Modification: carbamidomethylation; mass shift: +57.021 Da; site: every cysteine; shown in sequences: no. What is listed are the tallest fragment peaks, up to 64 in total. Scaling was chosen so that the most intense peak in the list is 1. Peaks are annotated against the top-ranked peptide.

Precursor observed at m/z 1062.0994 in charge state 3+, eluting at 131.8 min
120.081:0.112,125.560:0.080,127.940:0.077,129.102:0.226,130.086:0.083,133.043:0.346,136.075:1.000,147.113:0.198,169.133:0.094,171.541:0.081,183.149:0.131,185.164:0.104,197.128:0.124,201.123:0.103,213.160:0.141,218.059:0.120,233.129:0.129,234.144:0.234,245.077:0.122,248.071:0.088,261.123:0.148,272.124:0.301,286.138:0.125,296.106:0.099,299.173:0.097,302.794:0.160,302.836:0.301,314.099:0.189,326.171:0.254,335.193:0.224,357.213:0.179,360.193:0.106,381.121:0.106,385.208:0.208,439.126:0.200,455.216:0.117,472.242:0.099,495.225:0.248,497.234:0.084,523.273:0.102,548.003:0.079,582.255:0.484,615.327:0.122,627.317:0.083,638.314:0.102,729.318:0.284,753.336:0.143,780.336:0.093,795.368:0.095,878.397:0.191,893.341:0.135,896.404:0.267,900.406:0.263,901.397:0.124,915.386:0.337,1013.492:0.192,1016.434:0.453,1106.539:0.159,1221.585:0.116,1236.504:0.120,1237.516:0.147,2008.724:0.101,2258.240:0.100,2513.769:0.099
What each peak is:
m/z 120.081: imm F
m/z 129.102: y1-H2O
m/z 130.086: y1-NH3
m/z 133.043: imm C(cam)
m/z 136.075: imm Y
m/z 147.113: y1
m/z 169.133: a2
m/z 197.128: b2
m/z 218.059: internal-CG
m/z 233.129: internal-PY-CO
m/z 234.144: y2
m/z 245.077: internal-DE
m/z 248.071: internal-SC
m/z 261.123: internal-PY
m/z 326.171: internal-PID
m/z 335.193: y3
m/z 360.193: b3
m/z 381.121: internal-CGY
m/z 439.126: internal-CYD
m/z 455.216: internal-PIDE
m/z 495.225: y4
m/z 582.255: y5
m/z 729.318: y6
m/z 795.368: b7
m/z 878.397: b8-H2O
m/z 896.404: b8
m/z 915.386: y8
m/z 1016.434: y9
m/z 1106.539: b10
m/z 1221.585: b11
m/z 1236.504: y11
m/z 1237.516: y11 isotope
Putative IDs:
1. VPYYGTNTPIDECYDCGYTGEFSCTSK, probability 99%
Modifications: only the fixed ones
Molecular formula: C137H194N32O50S3
Theoretical neutral mass: 3183.2784 Da
Precursor mass error: -0.6 ppm
Explained intensity: 62%
Bond coverage: 15 of 26
Protein: Anaerobic ribonucleoside-triphosphate reductase (nrdD, B4F2L8)
Residues: 632-658
Measured neutral mass: 3183.276 Da
Order not shown by the fragments: V1-P2, Y4-N7, P9-I10, E12-C16, G17-Y18, G20-E21

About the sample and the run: Species in the dataset: Candida albicans and Proteus mirabilis HI4320. Recorded for this sample: strain: HI4320; medium: KBM cell culture medium; treatment: none (unconditioned medium); time: 5 h. Peptides were produced with trypsin as the protease. Instrument | Q Exactive HF.